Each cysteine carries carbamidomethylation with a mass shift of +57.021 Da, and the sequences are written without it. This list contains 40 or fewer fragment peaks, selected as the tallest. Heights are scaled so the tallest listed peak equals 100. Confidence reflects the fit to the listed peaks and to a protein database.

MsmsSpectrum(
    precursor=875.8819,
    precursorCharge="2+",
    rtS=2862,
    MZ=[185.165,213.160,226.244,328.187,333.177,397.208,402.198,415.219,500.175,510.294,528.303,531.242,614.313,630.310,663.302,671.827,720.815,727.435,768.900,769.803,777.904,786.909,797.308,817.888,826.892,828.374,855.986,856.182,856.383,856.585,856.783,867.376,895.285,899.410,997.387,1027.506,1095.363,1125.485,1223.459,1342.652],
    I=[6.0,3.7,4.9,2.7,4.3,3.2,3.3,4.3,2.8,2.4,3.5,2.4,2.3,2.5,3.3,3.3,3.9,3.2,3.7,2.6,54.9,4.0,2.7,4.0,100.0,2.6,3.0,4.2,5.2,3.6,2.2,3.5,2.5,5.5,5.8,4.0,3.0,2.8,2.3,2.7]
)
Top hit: IVDSLKAES[+79.9663]VES[+79.9663]GEK (almost certain, 99%)
Molecular formula: C67H117N17O33P2
Theoretical neutral mass: 1749.7475 Da
Precursor mass error: +1.0 ppm
Matched intensity: 62%
Bond coverage: 9 of 14
Order not shown by the fragments: I1-V2, S9-E11, G13-K15
Fragment annotation: a2 185.165; b2 213.160; b3 328.187; y3 333.177; b4-H2O 397.208; y4-H3PO4 402.198; b4 415.219; y4 500.175; b5-H2O 510.294; b5 528.303; y5-H3PO4 531.242; y6-H3PO4 630.310; y12-H3PO4++ 663.302; y13-H3PO4++ 720.815; b7 727.435; y13++ 769.803; y7-H3PO4 797.308; prec-H3PO4++ 826.892; prec-NH3++ 867.376; y7 895.285; y9-H3PO4 997.387; y9 1095.363; y10-H3PO4 1125.485; y10 1223.459

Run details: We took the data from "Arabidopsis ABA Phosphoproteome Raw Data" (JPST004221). Species of origin: Arabidopsis thaliana. The study tracks how the Arabidopsis phosphoproteome responds to abscisic acid over time in shoots and roots. Two-week-old wild-type Col-0 seedlings were treated with 50 µM ABA for 0, 15, 30 and 90 min, with three independent biological replicates per condition. Sample details: strain: Col-0; genotype: wild type; material: shoot; treatment: abscisic acid (ABA); dose: 50 µM; time: 90 min; extract: phosphopeptide enrichment (HAMMOC). Digestion enzyme: trypsin. For these measurements the instrument was Q Exactive and fragmentation was done by HCD.